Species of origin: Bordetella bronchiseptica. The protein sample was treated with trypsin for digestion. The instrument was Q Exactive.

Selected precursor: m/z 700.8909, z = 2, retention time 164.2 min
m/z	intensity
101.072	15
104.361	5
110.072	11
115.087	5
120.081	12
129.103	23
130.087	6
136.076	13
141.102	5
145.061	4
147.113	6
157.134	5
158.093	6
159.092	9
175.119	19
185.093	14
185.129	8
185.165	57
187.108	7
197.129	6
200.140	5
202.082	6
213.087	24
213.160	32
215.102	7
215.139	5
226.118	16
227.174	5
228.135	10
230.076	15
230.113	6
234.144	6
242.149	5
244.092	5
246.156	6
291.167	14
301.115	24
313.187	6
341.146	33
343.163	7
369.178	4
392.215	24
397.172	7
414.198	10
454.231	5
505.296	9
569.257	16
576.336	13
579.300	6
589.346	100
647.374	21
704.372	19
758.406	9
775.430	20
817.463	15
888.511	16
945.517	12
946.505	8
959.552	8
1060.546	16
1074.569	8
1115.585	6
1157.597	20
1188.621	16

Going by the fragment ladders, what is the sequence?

In neutral form, the 2+ precursor at m/z 700.8909 has a mass of 1399.767 Da.

y ladder from the C-terminus, baseline water + proton = 19.018:
y1 147.113: +128.095 = K
y2 234.144: +87.031 = S
y3 291.167: +57.023 = G
y4 392.215: +101.048 = T
y5 505.296: +113.081 = L/I
y6 576.336: +71.040 = A
y7 647.374: +71.038 = A
y8 775.430: +128.056 = Q
y9 888.511: +113.081 = L/I
y10 959.552: +71.041 = A
y11 1074.569: +115.017 = D
y12 1188.621: +114.052 = N
Intact peptide (MH+) less the final y ion: 212.15 = maybe L/I + V; order not shown

What the steps support is <gap 212.15>NDALQAALTGSK; they leave the rest open. I and L are not distinguished.

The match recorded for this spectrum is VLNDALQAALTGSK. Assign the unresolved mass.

Gap 212.15 -> VL (212.152)
Total: 1399.767 Da calculated, 1399.767 Da from the precursor.

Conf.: 99%
Fragment assignments: 185.165: a2 | 213.160: b2 | 392.215: y4 | 301.115: int(NDA) | 129.103: y1-H2O | 647.374: y7 | 775.430: y8 | 1188.621: y12 | 888.511: y9 | 101.072: imm. Q | 291.167: y3 | 576.336: y6 | 414.198: int(LNDA) | 505.296: y5 | 758.406: y8-NH3 | 959.552: y10 | 1074.569: y11 | 343.163: int(LND) | 147.113: y1 | 313.187: int(ALQ) | 234.144: y2 | 130.087: y1-NH3
Likely interfering peptide: GSVPDQLDPVFAR, 2+, precursor 700.86. Ions: 145.061: b2 | 175.119: y1 | 246.156: y2 | 589.346: y5 | 704.372: y6 | 945.517: y8 | 1060.546: y9 | 1157.597: y10